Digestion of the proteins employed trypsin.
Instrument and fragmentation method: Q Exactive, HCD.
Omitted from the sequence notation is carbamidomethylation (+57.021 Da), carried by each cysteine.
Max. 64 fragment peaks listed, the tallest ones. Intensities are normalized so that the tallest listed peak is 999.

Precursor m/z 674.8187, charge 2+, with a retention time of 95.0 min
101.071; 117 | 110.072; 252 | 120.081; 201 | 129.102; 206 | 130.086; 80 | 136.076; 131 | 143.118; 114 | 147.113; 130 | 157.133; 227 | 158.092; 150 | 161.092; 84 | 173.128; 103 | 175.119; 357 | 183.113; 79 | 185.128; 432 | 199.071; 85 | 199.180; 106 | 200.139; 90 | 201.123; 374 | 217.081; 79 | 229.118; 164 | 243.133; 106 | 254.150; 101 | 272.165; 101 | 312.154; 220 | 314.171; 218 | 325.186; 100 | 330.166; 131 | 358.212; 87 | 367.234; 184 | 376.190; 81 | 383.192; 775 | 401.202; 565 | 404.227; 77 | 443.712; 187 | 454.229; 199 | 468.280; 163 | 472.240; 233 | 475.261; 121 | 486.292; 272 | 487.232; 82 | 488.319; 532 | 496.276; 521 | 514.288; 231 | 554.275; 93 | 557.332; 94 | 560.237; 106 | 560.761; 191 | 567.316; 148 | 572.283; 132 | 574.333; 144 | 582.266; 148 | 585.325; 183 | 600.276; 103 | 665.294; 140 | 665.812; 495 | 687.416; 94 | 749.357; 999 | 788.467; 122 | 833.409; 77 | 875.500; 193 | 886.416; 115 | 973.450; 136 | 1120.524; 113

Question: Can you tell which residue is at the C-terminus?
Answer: R, arginine.

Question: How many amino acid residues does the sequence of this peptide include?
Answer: Residues: 11.

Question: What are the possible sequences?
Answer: EVFSHPEFSNR (confident, 99%)

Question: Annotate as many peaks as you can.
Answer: 110.072 = imm(H), 120.081 = imm(F), 158.092 = y1-NH3, 175.119 = y1, 201.123 = a2, 229.118 = b2, 376.190 = b3, 443.712 = y7 2+, 487.232 = b8 2+, 560.761 = y9 2+, 572.283 = a5, 582.266 = b5-H2O, 600.276 = b5, 665.812 = prec-H2O 2+, 749.357 = y6, 886.416 = y7, 973.450 = b8, 1120.524 = y9

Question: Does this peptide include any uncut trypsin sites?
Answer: Zero.

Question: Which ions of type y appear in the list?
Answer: y1, y6, y7 and y9.

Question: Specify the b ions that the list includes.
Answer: b2, b3, b5 and b8.